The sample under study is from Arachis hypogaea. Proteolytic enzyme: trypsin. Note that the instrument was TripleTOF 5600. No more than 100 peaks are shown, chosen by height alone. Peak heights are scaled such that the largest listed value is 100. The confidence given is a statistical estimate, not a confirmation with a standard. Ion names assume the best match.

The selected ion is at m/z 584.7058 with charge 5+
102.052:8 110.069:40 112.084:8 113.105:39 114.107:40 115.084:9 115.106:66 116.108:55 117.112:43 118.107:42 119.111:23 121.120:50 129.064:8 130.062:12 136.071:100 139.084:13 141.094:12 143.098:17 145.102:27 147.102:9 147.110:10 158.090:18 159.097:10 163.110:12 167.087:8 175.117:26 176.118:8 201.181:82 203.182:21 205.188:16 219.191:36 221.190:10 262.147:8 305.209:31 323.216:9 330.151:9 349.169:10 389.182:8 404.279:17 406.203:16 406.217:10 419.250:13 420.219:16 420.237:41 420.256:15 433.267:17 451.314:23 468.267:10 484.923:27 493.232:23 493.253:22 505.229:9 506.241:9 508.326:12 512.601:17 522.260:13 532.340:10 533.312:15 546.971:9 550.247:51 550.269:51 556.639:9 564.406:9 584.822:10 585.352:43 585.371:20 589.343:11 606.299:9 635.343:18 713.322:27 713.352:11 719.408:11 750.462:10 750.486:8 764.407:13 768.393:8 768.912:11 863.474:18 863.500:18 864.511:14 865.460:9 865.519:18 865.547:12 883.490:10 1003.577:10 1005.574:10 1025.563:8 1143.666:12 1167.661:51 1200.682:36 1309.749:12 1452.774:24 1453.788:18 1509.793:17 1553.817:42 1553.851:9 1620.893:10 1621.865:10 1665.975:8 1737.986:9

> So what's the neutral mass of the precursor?
It comes to 2918.493 Da, via (m/z − 1.00728) × 5.

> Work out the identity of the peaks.
175.12,y1
262.15,y2
406.20,y4
493.23,y5
550.25,y6
713.32,y7
468.27,b1
1143.67,b4
1200.68,b5
1452.77,b7
484.92,b7+++
1553.82,b8
883.49,b10++
158.09,y1-NH3
389.18,y4-NH3
768.39,b8-H2O++
768.91,b8-NH3++
110.07,immonium H
305.21,cleaved tag
113.11,reporter ion
114.11,reporter ion
115.11,reporter ion
116.11,reporter ion
117.11,reporter ion
118.11,reporter ion
119.11,reporter ion
121.12,reporter ion
176.12,y1 M+1
1453.79,b7 M+1

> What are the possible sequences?
(itraq8)-YK(itraq8)NEGHDTIVLAGAEYGSGSSR
Match probability: 99%

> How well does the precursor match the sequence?
theoretical_mz=584.7070; error=-2.0 ppm.

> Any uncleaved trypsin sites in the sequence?
No cut occurred after K2, so the count is 1.

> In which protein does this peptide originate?
aconitate hydratase (Ahy_A08g039624, A0A445BWT0), residues 867 to 888 (other genes whose proteins hold it: 1).

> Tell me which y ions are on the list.
y1, y2, y4, y5, y6 and y7.